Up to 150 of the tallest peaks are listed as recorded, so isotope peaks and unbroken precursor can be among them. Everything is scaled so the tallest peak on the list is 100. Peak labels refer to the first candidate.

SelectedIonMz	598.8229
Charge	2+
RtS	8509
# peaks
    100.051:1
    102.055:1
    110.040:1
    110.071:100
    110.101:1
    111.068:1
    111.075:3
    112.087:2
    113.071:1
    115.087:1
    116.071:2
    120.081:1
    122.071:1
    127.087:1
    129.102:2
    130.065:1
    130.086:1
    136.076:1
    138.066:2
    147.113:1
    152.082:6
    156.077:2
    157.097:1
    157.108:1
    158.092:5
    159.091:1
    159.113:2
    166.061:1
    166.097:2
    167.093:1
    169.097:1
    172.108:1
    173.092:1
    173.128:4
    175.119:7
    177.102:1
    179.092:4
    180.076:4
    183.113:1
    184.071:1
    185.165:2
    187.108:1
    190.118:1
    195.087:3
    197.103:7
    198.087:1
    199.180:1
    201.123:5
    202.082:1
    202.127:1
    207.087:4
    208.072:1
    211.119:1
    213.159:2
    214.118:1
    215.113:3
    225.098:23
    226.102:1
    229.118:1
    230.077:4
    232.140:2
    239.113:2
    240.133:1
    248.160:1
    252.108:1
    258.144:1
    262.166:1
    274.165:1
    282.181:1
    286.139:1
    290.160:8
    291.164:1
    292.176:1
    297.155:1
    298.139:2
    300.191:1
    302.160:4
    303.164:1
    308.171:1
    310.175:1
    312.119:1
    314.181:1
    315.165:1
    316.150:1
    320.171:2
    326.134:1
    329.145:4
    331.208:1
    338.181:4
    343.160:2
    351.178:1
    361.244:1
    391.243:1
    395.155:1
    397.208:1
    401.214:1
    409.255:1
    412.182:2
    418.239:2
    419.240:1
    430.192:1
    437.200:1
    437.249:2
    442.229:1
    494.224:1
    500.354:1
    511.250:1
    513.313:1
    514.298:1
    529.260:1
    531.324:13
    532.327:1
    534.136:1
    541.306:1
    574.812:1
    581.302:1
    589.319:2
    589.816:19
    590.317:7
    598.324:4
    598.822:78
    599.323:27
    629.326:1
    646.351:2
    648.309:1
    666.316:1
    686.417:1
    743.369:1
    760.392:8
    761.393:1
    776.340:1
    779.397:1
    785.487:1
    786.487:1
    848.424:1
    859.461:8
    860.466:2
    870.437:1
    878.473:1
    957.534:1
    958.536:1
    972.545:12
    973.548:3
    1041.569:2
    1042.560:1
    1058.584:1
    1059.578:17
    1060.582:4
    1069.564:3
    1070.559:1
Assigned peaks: 110.071 Imm-H; 598.822 parent^2; 599.323 parent^2 M+1; 225.098 b2; 589.816 parent-H2O^2; 1059.578 y10; 531.324 y5; 972.545 y9; 859.461 y8; 760.392 y7; 197.103 a2; 175.119 y1; 590.317 parent-H2O^2 M+1; 201.123 int(SL); 158.092 y1-NH3; 173.128 int(SL-CO); 1060.582 y10 M+1; 207.087 b2-H2O; 329.145 int(VND); 230.077 int(ND); 338.181 b3; 973.548 y9 M+1; 215.113 y2-NH3; 111.075 Imm-H M+1; 112.087 Imm-R-NH3; 185.165 int(LV-CO); 129.102 int(VG-CO); 343.160 int(NDL); 232.140 y2; 418.239 y4; 646.351 y6; 437.249 b4; 320.171 b3-H2O; 1041.569 y10-H2O; 860.466 y8 M+1; 213.159 int(LV); 298.139 int(DLS-H2O); 159.113 int(SV-CO); 331.208 y3; 532.327 y5 M+1; 666.316 b6; 314.181 y3-NH3; 282.181 int(SLV-H2O); 761.393 y7 M+1; 743.369 y7-NH3; 226.102 b2 M+1; 187.108 int(SV); 214.118 int(VN); 442.229 int(LVND); 430.192 int(NDLS); 183.113 int(SL-H2O); 409.255 a4; 300.191 int(SLV); 648.309 b6-H2O; 419.240 y4 M+1; 316.150 int(DLS); 229.118 int(DL); 848.424 b8-H2O; 513.313 y5-H2O; 202.082 int(ND-CO); 514.298 y5-NH3; 779.397 b7; 315.165 y6-NH3^2; 169.097 int(SV-H2O); 157.108 y1-H2O; 157.097 int(VG); 401.214 y4-NH3; 202.127 int(SL) M+1; 629.326 y6-NH3
Proposed sequence: HSLVNDLSVGR, probability 99%
Modifications: none
Formula: C50H85N17O17
Monoisotopic mass: 1195.6309 Da
Precursor error: +0.3 ppm
Share of listed intensity explained: 81%
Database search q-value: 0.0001
Neutral mass: 1195.631 Da
Order not fixed by the main ion series: none

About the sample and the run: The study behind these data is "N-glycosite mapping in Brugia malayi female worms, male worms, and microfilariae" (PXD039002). Species sampled: Brugia malayi. The sample: material: whole worms; time: adult male; treatment: PNGase F deglycosylation in 18O water; extract: total tryptic peptides (no enrichment). Protein cleavage by trypsin. The mass spectrometer used for acquisition was Q Exactive.